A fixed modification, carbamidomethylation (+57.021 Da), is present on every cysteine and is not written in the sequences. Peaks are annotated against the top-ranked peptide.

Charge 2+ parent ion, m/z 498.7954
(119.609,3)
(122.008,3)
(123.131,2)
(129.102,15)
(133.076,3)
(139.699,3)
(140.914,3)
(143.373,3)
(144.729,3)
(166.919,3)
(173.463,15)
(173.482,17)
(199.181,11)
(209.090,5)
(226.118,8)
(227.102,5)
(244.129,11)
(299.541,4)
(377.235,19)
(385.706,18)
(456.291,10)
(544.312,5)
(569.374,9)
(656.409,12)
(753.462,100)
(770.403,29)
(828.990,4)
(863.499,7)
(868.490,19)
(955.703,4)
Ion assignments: b2-H2O at 226.118, b2-NH3 at 227.102, b2 at 244.129, y7(2+) at 377.235, y4 at 456.291, y5 at 569.374, y6 at 656.409, y7 at 753.462, y8 at 868.490
Interpretation: KDPSIAPIR (high)
Formula: C44H77N13O13
Monoisotopic mass: 995.5764 Da
Precursor mass error: -0.1 ppm
Cleavages seen: 5 of 8
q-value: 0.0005
Protein's organism: Schizosaccharomyces japonicus
Observed mass: 995.576 Da
Residues whose order the peaks leave open: A6-R9

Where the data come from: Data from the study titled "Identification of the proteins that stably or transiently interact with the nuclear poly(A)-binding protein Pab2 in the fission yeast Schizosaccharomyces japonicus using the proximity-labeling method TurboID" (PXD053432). Source organism: Schizosaccharomyces japonicus. Sample details: material: vegetative cells; genotype: parental strain (untagged); treatment: no bait (parental control); extract: streptavidin enrichment of biotinylated proteins. enzyme=trypsin. These are HCD spectra acquired on Orbitrap Fusion.